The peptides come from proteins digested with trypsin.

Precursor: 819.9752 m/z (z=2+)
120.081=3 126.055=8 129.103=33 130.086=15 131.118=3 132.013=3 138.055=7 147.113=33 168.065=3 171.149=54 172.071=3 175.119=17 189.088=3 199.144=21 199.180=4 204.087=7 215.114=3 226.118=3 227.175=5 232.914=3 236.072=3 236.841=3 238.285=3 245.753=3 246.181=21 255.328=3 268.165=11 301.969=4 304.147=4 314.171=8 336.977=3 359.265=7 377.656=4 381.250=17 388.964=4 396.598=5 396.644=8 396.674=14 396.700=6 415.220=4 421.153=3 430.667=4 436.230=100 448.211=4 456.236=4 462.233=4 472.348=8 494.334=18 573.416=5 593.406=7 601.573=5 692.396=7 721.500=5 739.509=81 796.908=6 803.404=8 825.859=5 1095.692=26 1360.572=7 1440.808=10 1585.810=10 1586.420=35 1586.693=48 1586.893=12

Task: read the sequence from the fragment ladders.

Precursor record: m/z 819.9752 | charge 2+ | neutral mass 1637.936 Da.

y-ion series, C-terminus onward, starting at 19.018 (water plus a proton):
y1 147.113: +128.095 = K
y2 246.181: +99.068 = V
y3 359.265: +113.084 = L/I
y4 472.348: +113.083 = L/I
y 739.509: +267.161 = a gap of unknown composition
y 1095.692: +356.183 = a gap of unknown composition
y 1440.808: +345.116 = a gap of unknown composition
Going from the last y ion to the whole peptide (MH+): 198.14 = possibly V + V

The b-ion series, read from the N-terminus, with a start of 1.007 (one proton):
b2 199.144: +198.137 = possibly V + V
b3 314.171: +115.027 = D
b4 415.220: +101.049 = T

Across the two ladders, b 415.220 to the complement of y 1095.692: 129.04 = E

Partial sequence: {198.137}DTE{356.183}{267.161}LLVK. Mass does not tell L from I, so L stands for either.

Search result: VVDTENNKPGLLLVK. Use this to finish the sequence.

198.137 = VV (calculated 198.137)
356.183 = NNK (calculated 356.181)
267.161 = PGL (calculated 267.158)
Total: 1637.935 Da calculated, 1637.936 Da from the precursor.

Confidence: 99%
Assignments: 129.103 is y1-H2O, 130.086 is y1-NH3, 147.113 is y1, 171.149 is a2, 199.144 is b2, 246.181 is y2, 268.165 is int(PGL), 314.171 is b3, 359.265 is y3, 381.250 is int(PGLL), 415.220 is b4, 472.348 is y4, 494.334 is int(PGLLL), 593.406 is int(PGLLLV), 739.509 is y7, 1095.692 is y10, 1440.808 is y13